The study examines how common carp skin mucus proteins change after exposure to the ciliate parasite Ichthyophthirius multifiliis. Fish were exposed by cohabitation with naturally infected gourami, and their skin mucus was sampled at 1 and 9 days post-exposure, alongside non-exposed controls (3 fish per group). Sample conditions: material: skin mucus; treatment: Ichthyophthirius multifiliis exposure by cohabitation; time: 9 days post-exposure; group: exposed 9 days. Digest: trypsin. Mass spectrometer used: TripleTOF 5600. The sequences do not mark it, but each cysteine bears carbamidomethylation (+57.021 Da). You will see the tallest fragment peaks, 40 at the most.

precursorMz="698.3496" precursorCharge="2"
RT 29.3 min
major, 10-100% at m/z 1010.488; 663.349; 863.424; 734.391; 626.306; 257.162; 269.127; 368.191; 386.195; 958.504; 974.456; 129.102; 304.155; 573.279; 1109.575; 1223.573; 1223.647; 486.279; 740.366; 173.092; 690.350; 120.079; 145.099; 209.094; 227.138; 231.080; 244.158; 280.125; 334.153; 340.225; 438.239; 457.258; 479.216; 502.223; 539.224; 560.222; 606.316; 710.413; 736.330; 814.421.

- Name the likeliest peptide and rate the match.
  TAGGVFEAGPAYQK, near certain

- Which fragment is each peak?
  438.239: y3, 606.316: y5, 663.349: y6, 734.391: y7, 863.424: y8, 1010.488: y9, 1109.575: y10, 173.092: b2, 129.102: y1-H2O, 257.162: y2-H2O, 269.127: b4-H2O, 368.191: b5-H2O, 145.099: a2, 120.079: imm F

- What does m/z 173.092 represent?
  m/z 173.092 represents b2, namely the first 2 residues (TA), charge 1+.

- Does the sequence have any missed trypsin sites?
  No, none.